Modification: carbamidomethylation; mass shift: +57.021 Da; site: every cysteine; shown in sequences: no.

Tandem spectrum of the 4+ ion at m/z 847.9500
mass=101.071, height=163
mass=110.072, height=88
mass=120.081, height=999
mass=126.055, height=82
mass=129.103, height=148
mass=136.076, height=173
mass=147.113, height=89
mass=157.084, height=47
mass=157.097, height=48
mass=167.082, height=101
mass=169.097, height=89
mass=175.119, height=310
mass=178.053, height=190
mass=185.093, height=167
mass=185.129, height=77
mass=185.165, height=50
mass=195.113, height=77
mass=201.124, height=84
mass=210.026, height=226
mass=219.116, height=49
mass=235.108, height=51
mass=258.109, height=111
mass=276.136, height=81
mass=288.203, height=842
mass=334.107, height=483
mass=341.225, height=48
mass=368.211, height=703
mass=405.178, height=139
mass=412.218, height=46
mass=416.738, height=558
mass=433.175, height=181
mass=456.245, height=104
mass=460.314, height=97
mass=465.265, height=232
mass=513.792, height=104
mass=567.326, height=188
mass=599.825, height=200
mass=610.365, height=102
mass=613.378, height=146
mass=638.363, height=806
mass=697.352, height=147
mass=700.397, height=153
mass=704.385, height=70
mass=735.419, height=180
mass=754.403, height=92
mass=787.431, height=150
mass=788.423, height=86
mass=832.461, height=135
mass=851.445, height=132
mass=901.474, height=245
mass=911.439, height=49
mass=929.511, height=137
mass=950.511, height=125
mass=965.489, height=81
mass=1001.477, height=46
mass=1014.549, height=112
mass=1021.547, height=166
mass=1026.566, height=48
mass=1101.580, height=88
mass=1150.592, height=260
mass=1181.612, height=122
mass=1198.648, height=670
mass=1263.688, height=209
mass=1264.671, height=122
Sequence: ALRPEAPPPPPPAFSFQEFLPSLNSSPLDIR with an M+1 precursor (prob. 0.90)
Calculated mass: 3386.7663 Da
Matched intensity: 72%
Backbone bonds with an ion: 18 of 30
From protein: GEM-interacting protein (GMIP, Q9P107)
Location: 351-381
Stretches of unproven order: A1-L2, P4-E5, P11-E18, F19-L20, P27-D29
Peak labels:
- 101.071: immonium Q
- 120.081: immonium F
- 157.097: int PS-CO
- 167.082: int PS-H2O
- 169.097: int AP
- 175.119: y1
- 185.093: int PS
- 185.129: b2
- 195.113: int PP
- 201.124: int SL
- 235.108: int FS
- 258.109: int QE
- 276.136: int FQ
- 288.203: y2
- 341.225: b3
- 368.211: b7 2+
- 405.178: int FQE
- 412.218: int PSLN
- 416.738: b8 2+
- 465.265: b9 2+
- 513.792: b10 2+
- 567.326: b5
- 599.825: y11 2+
- 610.365: a6
- 613.378: y5
- 638.363: b6
- 700.397: y6
- 735.419: b7
- 754.403: b15-H2O 2+
- 787.431: y7
- 832.461: b8
- 901.474: y8
- 929.511: b9
- 965.489: b18 2+
- 1014.549: y9
- 1026.566: b10
- 1101.580: y10
- 1181.612: y21 2+
- 1198.648: y11

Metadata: Sample source (organism): Homo sapiens. Conditions of this sample: material: peripheral blood mononuclear cells; treatment: inflammatory stimulation; extract: cytoplasmic protein fraction; method: Q Exactive, shotgun LC-MS/MS. The proteins were cleaved with trypsin. Which fragmentation method? HCD.